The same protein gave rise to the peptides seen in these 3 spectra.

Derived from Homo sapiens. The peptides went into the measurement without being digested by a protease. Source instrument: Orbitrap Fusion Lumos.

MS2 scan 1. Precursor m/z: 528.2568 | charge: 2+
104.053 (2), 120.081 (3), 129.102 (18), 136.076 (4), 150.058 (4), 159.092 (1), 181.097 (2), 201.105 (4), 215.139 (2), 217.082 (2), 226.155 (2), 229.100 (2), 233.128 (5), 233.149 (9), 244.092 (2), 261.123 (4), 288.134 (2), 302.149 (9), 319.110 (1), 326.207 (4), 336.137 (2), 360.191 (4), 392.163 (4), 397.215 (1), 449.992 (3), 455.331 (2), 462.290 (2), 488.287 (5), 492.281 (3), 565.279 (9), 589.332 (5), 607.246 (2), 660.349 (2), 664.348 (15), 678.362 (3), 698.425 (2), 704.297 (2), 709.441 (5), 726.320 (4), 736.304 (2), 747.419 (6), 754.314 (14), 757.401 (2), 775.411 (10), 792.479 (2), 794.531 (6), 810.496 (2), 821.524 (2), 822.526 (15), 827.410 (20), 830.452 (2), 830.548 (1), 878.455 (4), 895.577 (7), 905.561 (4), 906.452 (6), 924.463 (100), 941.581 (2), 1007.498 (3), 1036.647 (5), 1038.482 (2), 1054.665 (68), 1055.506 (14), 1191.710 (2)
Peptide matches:
* MPYVKTWM: 99%
Ions assigned: 150.058 is y1 +M; 336.137 is y2 +W; 565.279 is y4 +KT; 664.348 is y5 +V; 827.410 is y6 +Y; 924.463 is y7 +P; 229.100 is b2 +MP; 392.163 is b3 +Y; 906.452 is b7; 201.105 is a2; 878.455 is a7; 1055.506 is prec; 360.191 is int. PYV; 488.287 is int. PYVK; 492.281 is int. YVKT; 589.332 is int. PYVKT; 775.411 is int. PYVKTW; 104.053 is imm M; 136.076 is imm Y; 159.092 is imm W

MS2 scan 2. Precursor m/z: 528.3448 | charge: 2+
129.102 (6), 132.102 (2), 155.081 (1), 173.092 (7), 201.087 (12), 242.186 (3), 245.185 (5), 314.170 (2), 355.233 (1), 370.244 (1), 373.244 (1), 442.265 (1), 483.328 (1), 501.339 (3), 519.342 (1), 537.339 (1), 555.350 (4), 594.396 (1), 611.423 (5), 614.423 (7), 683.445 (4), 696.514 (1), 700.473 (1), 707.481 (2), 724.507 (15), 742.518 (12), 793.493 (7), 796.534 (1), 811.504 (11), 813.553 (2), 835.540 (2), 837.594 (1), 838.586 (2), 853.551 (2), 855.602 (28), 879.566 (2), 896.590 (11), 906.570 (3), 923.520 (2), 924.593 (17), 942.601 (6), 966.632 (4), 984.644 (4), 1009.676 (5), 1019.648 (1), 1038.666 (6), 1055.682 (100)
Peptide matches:
* AELKLKQLL: 99%
Ions assigned: 132.102 is y1 +L; 245.185 is y2 +L; 373.244 is y3 +Q; 501.339 is y4 +K; 614.423 is y5 +L; 742.518 is y6 +K; 855.602 is y7 +L; 984.644 is y8 +E; 201.087 is b2 +AE; 314.170 is b3 +L; 442.265 is b4 +K; 555.350 is b5 +L; 683.445 is b6 +K; 811.504 is b7 +Q; 924.593 is b8 +L; 355.233 is y3-H2O; 483.328 is y4-H2O; 966.632 is y8-H2O; 537.339 is b5-H2O; 793.493 is b7-H2O; 906.570 is b8-H2O; 173.092 is a2; 896.590 is a8; 519.342 is prec-H2O++; 1055.682 is prec; 242.186 is int. LK; 370.244 is int. LKQ

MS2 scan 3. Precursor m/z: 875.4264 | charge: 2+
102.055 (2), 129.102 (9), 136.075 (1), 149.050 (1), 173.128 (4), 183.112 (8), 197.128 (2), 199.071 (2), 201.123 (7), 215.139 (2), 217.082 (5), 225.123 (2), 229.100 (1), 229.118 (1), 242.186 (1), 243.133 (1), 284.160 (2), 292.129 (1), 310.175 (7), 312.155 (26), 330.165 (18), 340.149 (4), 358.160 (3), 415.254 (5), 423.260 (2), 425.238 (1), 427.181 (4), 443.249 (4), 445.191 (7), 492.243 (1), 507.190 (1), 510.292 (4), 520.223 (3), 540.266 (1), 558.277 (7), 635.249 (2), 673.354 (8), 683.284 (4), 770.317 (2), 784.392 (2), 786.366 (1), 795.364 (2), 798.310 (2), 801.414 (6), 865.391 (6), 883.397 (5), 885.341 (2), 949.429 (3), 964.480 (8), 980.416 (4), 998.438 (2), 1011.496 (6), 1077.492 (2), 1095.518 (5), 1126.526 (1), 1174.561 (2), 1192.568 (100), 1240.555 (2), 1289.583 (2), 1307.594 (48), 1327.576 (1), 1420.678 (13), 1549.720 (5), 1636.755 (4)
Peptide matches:
* LSEIDPMYQYSLKY: 99%
Ions assigned: 310.175 is y2 +KY; 423.260 is y3 +L; 510.292 is y4 +S; 673.354 is y5 +Y; 801.414 is y6 +Q; 964.480 is y7 +Y; 1095.518 is y8 +M; 1192.568 is y9 +P; 1307.594 is y10 +D; 1420.678 is y11 +I; 1549.720 is y12 +E; 1636.755 is y13 +S; 201.123 is b2 +LS; 330.165 is b3 +E; 443.249 is b4 +I; 558.277 is b5 +D; 786.366 is b7 +PM; 949.429 is b8 +Y; 1077.492 is b9 +Q; 1240.555 is b10 +Y; 1327.576 is b11 +S; 784.392 is y6-NH3; 1174.561 is y9-H2O; 1289.583 is y10-H2O; 183.112 is b2-H2O; 312.155 is b3-H2O; 425.238 is b4-H2O; 540.266 is b5-H2O; 173.128 is a2; 415.254 is a4; 199.071 is int. SE-H2O; 215.139 is int. EI-CO; 217.082 is int. SE; 225.123 is int. EI-H2O; 229.100 is int. PM; 229.118 is int. ID; 242.186 is int. LK; 243.133 is int. EI; 292.129 is int. YQ; 340.149 is int. EID-H2O; 358.160 is int. EID; 445.191 is int. SEID; 492.243 is int. QYSL; 507.190 is int. DPMY; 520.223 is int. PMYQ; 683.284 is int. PMYQY; 770.317 is int. PMYQYS; 102.055 is imm E; 136.075 is imm Y

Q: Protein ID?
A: Dynein axonemal heavy chain 6 (DNAH6, Q9C0G6).